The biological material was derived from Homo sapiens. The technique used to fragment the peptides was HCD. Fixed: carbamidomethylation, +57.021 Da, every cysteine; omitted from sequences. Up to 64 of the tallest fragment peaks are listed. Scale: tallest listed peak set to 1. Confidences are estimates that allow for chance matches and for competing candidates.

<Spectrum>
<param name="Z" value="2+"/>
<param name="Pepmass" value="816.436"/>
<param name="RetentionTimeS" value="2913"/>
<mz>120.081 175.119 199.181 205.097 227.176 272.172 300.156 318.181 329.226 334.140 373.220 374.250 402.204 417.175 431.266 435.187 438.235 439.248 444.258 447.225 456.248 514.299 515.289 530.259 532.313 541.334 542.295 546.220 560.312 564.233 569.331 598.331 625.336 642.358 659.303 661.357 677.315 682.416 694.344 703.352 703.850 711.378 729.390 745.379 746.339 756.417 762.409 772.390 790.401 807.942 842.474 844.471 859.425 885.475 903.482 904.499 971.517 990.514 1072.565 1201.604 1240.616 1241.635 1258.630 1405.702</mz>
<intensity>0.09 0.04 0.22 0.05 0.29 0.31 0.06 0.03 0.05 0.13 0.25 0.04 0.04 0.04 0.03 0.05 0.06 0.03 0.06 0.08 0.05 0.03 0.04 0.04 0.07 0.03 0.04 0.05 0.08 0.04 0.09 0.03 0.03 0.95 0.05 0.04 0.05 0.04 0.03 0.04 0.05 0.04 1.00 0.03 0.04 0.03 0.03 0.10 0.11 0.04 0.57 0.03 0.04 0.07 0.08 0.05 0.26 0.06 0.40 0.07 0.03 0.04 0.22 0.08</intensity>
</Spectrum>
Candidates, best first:
1. LLFGETELSPTATPR 0.99
PTMs: none; Monoisotopic mass: 1630.8566 Da; Observed mass: 1630.857 Da; Residues the ladder does not order: P10-T11
Identified fragments: y7 at 729.390 | y6 at 642.358 | y8 at 842.474 | y10 at 1072.565 | y2 at 272.172 | b2 at 227.176 | y9 at 971.517 | y3 at 373.220 | y12 at 1258.630 | a2 at 199.181 | internal FGE at 334.140 | b7 at 790.401 | b7-H2O at 772.390 | imm F at 120.081 | internal LFGE at 447.225 | b5 at 560.312 | y13 at 1405.702 | b8 at 903.482 | a5 at 532.313 | b8-H2O at 885.475 | y11 at 1201.604 | b9 at 990.514 | y4 at 444.258 | internal FG at 205.097 | y13++ isotope at 703.850 | internal FGET at 435.187 | y1 at 175.119 | y13++ at 703.352 | b6 at 661.357 | b5-H2O at 542.295 | b12-H2O at 1241.635 | y7-H2O at 711.378 | internal LFG at 318.181 | y13-H2O++ at 694.344 | y12-H2O at 1240.616 | y6-NH3 at 625.336 | a7 at 762.409 | b4 at 431.266